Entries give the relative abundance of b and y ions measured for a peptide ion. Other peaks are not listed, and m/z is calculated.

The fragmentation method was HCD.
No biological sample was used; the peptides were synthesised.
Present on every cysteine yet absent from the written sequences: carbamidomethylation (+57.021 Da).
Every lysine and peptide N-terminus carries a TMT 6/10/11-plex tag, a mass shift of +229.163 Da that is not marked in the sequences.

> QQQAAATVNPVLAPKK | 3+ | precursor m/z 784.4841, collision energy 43
358.23	59	b1
376.28	94	y1
415.80	30	y3++
451.32	24	y4++
486.29	51	b2
507.86	11	y5++
605.92	7	y7++
614.35	86	b3
685.38	100	b4
733.53	14	y2
756.42	92	b5
827.46	76	b6
830.59	98	y3
901.62	37	y4
928.50	49	b7
1014.71	24	y5
1027.57	7	b8
1141.62	26	b9
1210.83	7	y7

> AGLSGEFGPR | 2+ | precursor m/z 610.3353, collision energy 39
175.12	35	y1
272.17	22	y2
301.21	56	b1
329.19	22	y3
358.23	41	b2
460.24	6	y9++
471.31	34	b3
476.26	100	y4
558.34	22	b4
605.30	2	y5
615.37	28	b5
662.33	7	y6
744.41	79	b6
749.36	15	y7
862.44	5	y8
891.48	20	b7
919.46	28	y9
948.50	23	b8

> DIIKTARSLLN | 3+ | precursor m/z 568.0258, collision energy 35
133.06	62	y1
246.14	23	y2
345.20	100	b1
458.28	27	b2
464.82	88	b4++
515.34	67	b5++
550.86	54	b6++
566.36	19	y8++
571.37	19	b3
602.36	8	y5
622.90	35	y9++
628.91	10	b7++
673.40	10	y6
679.44	94	y10++
728.97	48	b9++
785.51	25	b10++

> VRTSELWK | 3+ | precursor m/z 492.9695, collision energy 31
243.17	13	b2++
281.68	8	y2++
293.70	8	b3++
329.24	5	b1
337.21	5	b4++
338.22	3	y3++
376.28	87	y1
401.73	62	b5++
458.28	26	b6++
551.32	15	b7++
562.36	100	y2
574.83	3	y7++
675.44	38	y3
802.46	13	b5
804.48	8	y4
891.51	8	y5
915.55	13	b6
992.56	5	y6
1101.63	5	b7

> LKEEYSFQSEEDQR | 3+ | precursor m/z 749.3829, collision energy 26
175.12	4	y1
303.18	67	y2
343.25	2	b1
350.76	2	b2++
415.28	6	b3++
418.20	2	y3
479.80	12	b4++
547.25	3	y4
561.33	8	b5++
604.85	10	b6++
676.29	1	y5
678.38	9	b7++
742.41	17	b8++
763.32	6	y6
785.93	5	b9++
850.45	10	b10++
891.38	4	y7
914.97	8	b11++
952.45	4	y13++
958.60	1	b4
972.49	100	b12++
1036.51	6	b13++
1038.45	4	y8
1125.48	4	y9
1288.54	4	y10
1417.59	2	y11

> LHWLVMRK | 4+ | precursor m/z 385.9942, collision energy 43
240.66	6	b2++
266.69	3	y2++
332.21	6	y3++
333.70	6	b3++
343.25	100	b1
376.28	22	y1
381.75	13	y4++
390.24	1	b4++
438.29	21	y5++
480.31	31	b2
531.33	5	y6++
666.39	1	b3

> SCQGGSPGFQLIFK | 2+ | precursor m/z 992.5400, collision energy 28
317.20	19	b1
376.28	81	y1
477.23	16	b2
523.34	100	y2
589.86	3	y8++
605.29	25	b3
636.43	35	y3
662.31	12	b4
719.33	16	b5
749.51	17	y4
806.37	81	b6
834.44	2	y13++
877.57	11	y5
960.44	7	b8
1024.64	4	y6
1081.66	3	y7
1107.51	9	b9
1178.71	39	y8
1235.57	11	b10
1265.75	4	y9
1322.77	4	y10
1348.65	8	b11
1379.79	5	y11
1461.74	13	b12
1507.85	2	y12
1608.80	3	b13
1667.88	2	y13

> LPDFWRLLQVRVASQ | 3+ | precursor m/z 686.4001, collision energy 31
147.08	20	y1
234.11	17	y2
343.25	22	b1
522.80	7	b6++
555.33	54	b3
585.36	4	y10++
699.91	6	b9++
702.40	7	b4
751.93	100	y12++
857.97	24	y14++
900.53	6	y8
1013.61	9	y9

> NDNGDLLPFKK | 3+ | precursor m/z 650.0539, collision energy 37
344.21	9	b1
367.27	3	y2++
376.28	22	y1
440.80	2	y3++
459.24	30	b2
489.33	88	y4++
545.87	14	y5++
573.28	7	b3
602.42	30	y6++
630.30	5	b4
659.93	2	y7++
688.44	5	y8++
733.53	8	y2
745.33	100	b5
745.46	11	y9++
786.94	7	b10++
802.97	6	y10++
858.42	51	b6
880.60	9	y3
971.50	36	b7
977.65	68	y4
1090.74	5	y5
1203.82	1	y6
1215.62	2	b9

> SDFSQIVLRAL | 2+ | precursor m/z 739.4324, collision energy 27
317.20	11	b1
359.24	7	y3
432.23	95	b2
472.32	8	y4
571.39	7	y5
579.30	13	b3
638.37	100	b9++
673.89	53	b10++
684.48	12	y6
794.39	26	b5
899.57	11	y8
907.47	20	b6
1046.64	52	y9
1161.66	10	y10

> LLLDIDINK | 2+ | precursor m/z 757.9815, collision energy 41
343.25	100	b1
376.28	34	y1
456.34	67	b2
490.32	39	y2
569.42	22	b3
603.40	46	y3
684.45	87	b4
718.43	23	y4
797.53	10	b5
831.51	22	y5
912.56	51	b6
946.54	15	y6
1025.64	6	b7
1059.62	11	y7
1139.69	3	b8
1172.71	9	y8

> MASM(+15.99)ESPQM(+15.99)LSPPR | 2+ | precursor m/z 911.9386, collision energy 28
361.21	75	b1
369.22	100	y3
432.25	50	b2
456.26	25	y4
519.28	25	b3
795.36	25	b5
882.39	50	b6
1028.52	25	y9